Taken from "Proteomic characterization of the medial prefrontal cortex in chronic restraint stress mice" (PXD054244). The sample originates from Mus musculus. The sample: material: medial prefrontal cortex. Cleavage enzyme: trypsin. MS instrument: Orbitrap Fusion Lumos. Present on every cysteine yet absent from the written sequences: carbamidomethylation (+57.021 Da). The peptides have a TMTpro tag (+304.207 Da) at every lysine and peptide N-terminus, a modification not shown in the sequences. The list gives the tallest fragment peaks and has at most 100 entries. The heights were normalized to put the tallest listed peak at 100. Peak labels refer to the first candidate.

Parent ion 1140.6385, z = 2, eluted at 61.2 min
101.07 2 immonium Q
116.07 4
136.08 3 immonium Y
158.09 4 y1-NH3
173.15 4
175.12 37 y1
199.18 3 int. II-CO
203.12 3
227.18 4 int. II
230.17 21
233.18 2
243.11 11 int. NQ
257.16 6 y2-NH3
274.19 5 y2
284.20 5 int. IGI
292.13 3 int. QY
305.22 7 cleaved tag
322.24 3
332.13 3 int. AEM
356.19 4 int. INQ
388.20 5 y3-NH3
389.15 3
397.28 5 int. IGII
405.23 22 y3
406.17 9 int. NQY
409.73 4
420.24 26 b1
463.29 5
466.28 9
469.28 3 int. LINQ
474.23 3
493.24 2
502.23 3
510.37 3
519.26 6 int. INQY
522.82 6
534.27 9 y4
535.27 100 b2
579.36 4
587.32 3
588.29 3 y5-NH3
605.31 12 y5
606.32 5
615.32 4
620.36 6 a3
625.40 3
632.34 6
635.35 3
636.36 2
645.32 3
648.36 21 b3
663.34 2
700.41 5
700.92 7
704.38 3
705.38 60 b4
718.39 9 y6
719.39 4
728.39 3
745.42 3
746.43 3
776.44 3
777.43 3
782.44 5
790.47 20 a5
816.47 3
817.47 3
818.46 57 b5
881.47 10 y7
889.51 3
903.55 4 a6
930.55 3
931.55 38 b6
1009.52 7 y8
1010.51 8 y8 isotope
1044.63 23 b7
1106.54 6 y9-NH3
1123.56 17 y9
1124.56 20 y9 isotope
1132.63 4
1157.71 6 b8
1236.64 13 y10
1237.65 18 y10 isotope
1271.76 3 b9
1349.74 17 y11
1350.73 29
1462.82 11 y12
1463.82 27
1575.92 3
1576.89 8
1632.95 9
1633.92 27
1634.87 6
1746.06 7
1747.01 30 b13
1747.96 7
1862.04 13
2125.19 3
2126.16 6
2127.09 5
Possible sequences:
  DDIGIILINQYIAEMVR 99%
Calculated monoisotopic mass: 2279.2520 Da
Intensity explained: 69%
Protein match: V-type proton ATPase subunit F (Atp6v1f, Q9D1K2)
Position in protein: 59-75
Taxon: Mus musculus
Neutral mass: 2279.262 Da
Order not shown by the fragments: none